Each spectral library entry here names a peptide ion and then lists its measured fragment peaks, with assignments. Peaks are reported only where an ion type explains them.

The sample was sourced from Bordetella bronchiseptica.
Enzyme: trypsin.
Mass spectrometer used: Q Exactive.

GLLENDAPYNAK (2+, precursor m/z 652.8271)
(102.055 17) E immonium
(129.103 39) y(1)-H2O
(130.087 15) y(1)-NH3
(136.076 22) Y immonium
(143.118 86) a(2)
(147.113 27) y(1)
(171.113 59) b(2)
(218.150 19) y(2)
(284.197 25) b(3)
(301.114 10) internal-NDA
(315.166 13) y(3)-NH3
(332.193 35) y(3)
(357.178 11) internal-LEN
(375.167 31) internal-PYN
(446.204 19) internal-APYN
(495.258 12) y(4)
(575.283 19) y(5)-NH3
(592.310 100) y(5)
(663.347 41) y(6)
(778.374 16) y(7)
(892.418 37) y(8)
(1003.449 8) y(9)-H2O
(1021.462 24) y(9)
Certainty: 99%

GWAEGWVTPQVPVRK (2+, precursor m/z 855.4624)
(101.072 29) Q immonium
(102.056 16) E immonium
(129.103 100) y(1)-H2O
(130.087 17) y(1)-NH3
(147.113 33) y(1)
(159.091 57) W immonium
(216.115 23) a(2)
(244.108 55) b(2)
(298.175 31) internal-VTP
(499.336 44) y(4)
(924.562 46) y(8)
(1023.631 45) y(9)
(1266.735 26) y(11)
Certainty: 99%

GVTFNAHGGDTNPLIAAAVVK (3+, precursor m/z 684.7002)
(110.072 40) H immonium
(120.081 90) F immonium
(129.102 100) a(2)
(130.086 21) y(1)-NH3
(143.118 10) internal-AV-CO
(147.113 28) y(1)
(157.097 26) b(2)
(157.134 23) internal-IA-CO
(171.113 11) internal-AV
(183.149 45) internal-PL-CO
(185.129 30) internal-IA
(201.123 9) internal-VT
(211.144 25) internal-PL
(214.118 17) internal-AAA
(240.135 8) b(3)-H2O
(242.149 17) internal-AAV
(244.166 9) y(5) 2+
(246.182 29) y(2)
(258.146 9) b(3)
(313.188 17) internal-AAAV
(327.202 13) internal-IAAA
(345.250 10) y(3)
(416.287 8) y(4)
(487.324 15) y(5)
(558.363 42) y(6)
(671.446 57) y(7)
(784.528 13) y(8)
(881.579 21) y(9)
(1057.472 9) b(11)
(1171.501 29) b(12)
Certainty: 99%

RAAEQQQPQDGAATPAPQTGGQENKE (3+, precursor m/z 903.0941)
(101.071 13) Q immonium
(141.102 6) internal-PA-CO
(169.097 10) internal-PA
(173.092 7) internal-AT
(226.119 33) internal-QP
(244.092 8) internal-QD
(276.155 6) y(2)
(299.182 4) b(3)
(341.146 21) internal-PQD
(342.677 4) b(6) 2+
(390.198 5) y(3)
(398.167 12) internal-PQDG
(428.226 10) b(4)
(441.207 6) internal-PQTGG
(469.204 7) internal-QPQD
(519.245 6) y(4)
(540.243 6) internal-PQDGAA
(544.258 18) y(10) 2+
(556.286 8) b(5)
(605.280 7) b(11) 2+
(628.299 10) y(12) 2+
(632.299 4) b(12)-NH3 2+
(640.803 8) b(12) 2+
(656.351 5) a(6)
(667.322 5) b(6)-NH3
(678.819 5) y(13) 2+
(684.343 15) b(6)
(704.324 6) y(6)
(761.351 6) y(7)
(795.368 8) b(7)-NH3
(812.403 100) b(7)
(862.390 12) y(8)
(1037.520 5) b(9)
(1087.501 52) y(10)
(1152.540 16) b(10)
(1158.528 9) y(11)
(1238.561 8) y(12)-NH3
(1255.590 68) y(12)
(1280.595 12) b(12)
(1351.646 7) b(13)
(1356.639 12) y(13)
(1409.674 7) y(14)-H2O
(1424.692 7) a(14)
(1452.666 19) b(14)
Certainty: 99%